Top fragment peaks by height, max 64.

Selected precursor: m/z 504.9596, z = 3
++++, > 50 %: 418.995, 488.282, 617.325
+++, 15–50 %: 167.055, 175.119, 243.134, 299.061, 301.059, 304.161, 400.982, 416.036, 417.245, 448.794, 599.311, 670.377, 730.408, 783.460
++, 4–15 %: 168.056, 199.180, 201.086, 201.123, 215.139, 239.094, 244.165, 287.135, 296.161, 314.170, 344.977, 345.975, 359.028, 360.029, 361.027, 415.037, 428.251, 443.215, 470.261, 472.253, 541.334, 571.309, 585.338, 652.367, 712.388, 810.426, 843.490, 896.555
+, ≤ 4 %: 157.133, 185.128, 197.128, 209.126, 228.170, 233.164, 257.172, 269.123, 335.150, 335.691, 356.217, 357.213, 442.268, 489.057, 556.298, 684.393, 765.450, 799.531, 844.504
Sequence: VKEAIELLEALER [99%]
PTMs: none
Molecular formula: C67H117N17O22
Theoretical neutral mass: 1511.8559 Da
Share of listed intensity explained: 55%
Protein match: Uncharacterized protein aq_754 (aq_754, O66956)
Location: 32-44
Organism: Aquifex aeolicus
Marked peaks: 175.119 is y1, 304.161 is y2, 417.245 is y3, 209.126 is y3++, 488.282 is y4, 617.325 is y5, 730.408 is y6, 843.490 is y7, 228.170 is b2, 357.213 is b3, 428.251 is b4, 541.334 is b5, 670.377 is b6, 335.691 is b6++, 783.460 is b7, 287.135 is y2-NH3, 599.311 is y5-H2O, 652.367 is b6-H2O, 765.450 is b7-H2O, 157.133 is internal AI-CO, 185.128 is internal AI, 201.086 is internal EA, 215.139 is internal IE-CO, 243.134 is internal IE, 296.161 is internal EAI-H2O, 314.170 is internal EAI, 356.217 is internal IEL, 442.268 is internal KEAI, 443.215 is internal EAIE

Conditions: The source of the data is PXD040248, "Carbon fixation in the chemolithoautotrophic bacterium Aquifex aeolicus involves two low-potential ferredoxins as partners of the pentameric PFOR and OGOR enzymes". The sample comes from Aquifex aeolicus. The sample: strain: VF5; material: cells; medium: SME mineral medium with thiosulfate under H2/CO2; time: late exponential phase; extract: total protein extract (5% SDS), S-Trap digestion. Enzyme: trypsin. Instrument = Q Exactive; fragmentation = HCD.